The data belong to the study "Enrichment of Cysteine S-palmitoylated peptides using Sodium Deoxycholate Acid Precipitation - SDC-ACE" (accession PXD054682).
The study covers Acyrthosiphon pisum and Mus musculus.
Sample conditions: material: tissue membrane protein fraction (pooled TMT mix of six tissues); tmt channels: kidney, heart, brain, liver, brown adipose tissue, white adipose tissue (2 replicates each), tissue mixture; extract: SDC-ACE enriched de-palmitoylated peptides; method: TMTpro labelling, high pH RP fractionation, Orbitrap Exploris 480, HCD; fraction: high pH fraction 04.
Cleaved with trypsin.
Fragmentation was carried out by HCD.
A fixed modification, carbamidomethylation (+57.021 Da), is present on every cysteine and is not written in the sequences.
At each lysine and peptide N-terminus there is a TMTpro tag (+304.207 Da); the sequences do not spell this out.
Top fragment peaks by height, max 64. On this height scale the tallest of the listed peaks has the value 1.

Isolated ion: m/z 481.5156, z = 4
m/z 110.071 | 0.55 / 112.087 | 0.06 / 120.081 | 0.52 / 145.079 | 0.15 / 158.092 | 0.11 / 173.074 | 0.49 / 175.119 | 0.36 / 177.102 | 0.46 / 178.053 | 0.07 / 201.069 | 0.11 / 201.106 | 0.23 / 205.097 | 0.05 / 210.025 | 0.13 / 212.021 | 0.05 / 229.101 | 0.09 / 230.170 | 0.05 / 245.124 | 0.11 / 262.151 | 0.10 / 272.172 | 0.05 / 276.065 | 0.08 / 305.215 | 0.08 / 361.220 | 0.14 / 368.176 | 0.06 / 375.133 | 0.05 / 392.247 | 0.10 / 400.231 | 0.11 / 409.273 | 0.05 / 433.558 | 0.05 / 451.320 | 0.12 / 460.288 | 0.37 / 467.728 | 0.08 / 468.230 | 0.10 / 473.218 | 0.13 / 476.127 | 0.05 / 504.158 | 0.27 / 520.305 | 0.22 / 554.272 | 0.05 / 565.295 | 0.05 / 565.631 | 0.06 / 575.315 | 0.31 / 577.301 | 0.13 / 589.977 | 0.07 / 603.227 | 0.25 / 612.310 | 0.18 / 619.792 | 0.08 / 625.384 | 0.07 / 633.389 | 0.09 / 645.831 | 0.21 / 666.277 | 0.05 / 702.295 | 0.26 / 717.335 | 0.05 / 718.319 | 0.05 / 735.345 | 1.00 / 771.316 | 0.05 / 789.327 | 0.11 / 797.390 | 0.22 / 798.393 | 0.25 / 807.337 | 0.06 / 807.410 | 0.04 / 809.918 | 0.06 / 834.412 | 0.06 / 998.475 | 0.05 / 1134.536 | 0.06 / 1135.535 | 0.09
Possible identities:
* SQIHCRPDSSK [leaning, 80%]
* other [doubtful, 20%]
Peak identities: 110.07 is immonium H, 112.09 is immonium R-17, 305.22 is whole tag, 392.25 is b1, 433.56 is b8^3, 451.32 is y1, 520.31 is b2, 577.30 is y7^2, 625.38 is y3, 633.39 is b3, 645.83 is y8^2